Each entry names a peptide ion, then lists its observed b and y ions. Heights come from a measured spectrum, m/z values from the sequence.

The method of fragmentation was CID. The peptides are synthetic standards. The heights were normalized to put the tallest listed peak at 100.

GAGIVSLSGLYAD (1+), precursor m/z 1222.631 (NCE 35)
368.15|5 [y3]
398.24|3 [b5]
481.23|6 [y4]
485.27|3 [b6]
538.25|4 [y5]
598.36|8 [b7]
625.28|34 [y6]
685.39|12 [b8]
738.37|39 [y7]
742.41|8 [b9]
825.40|22 [y8]
855.49|52 [b10]
924.47|10 [y9]
1018.56|100 [b11]
1037.55|1 [y10]
1089.59|99 [b12]
1094.57|6 [y11]
1165.61|5 [y12]

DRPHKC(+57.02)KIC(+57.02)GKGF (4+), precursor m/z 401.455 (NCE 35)
166.09|13 [y1]
223.11|7 [y2]
253.63|51 [b4 2+]
272.14|13 [b2]
284.63|4 [y5 2+]
308.16|7 [b7 3+]
317.67|39 [b5 2+]
323.83|21 [y8 3+]
341.17|10 [y6 2+]
345.86|40 [b8 3+]
351.20|10 [y3]
366.52|100 [y9 3+]
369.19|3 [b3]
405.22|1 [y7 2+]
408.22|10 [y4]
412.21|43 [y10 3+]
418.21|3 [b10 3+]
444.56|33 [y11 3+]
460.90|3 [b11 3+]
461.74|100 [b7 2+]
479.91|93 [b12 3+]
485.24|46 [y8 2+]
496.60|1 [y12 3+]
506.25|70 [b4]
518.28|6 [b8 2+]
549.28|70 [y9 2+]
568.25|23 [y5]
598.29|1 [b9 2+]
617.81|3 [y10 2+]
626.81|9 [b10 2+]
634.34|6 [b5]
681.34|6 [y6]
969.46|3 [y8]

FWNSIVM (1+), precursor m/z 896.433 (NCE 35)
334.15|11 [b2]
448.20|17 [b3]
449.24|1 [y4]
535.23|15 [b4]
563.29|1 [y5]
648.31|100 [b5]
747.38|84 [b6]
749.37|2 [y6]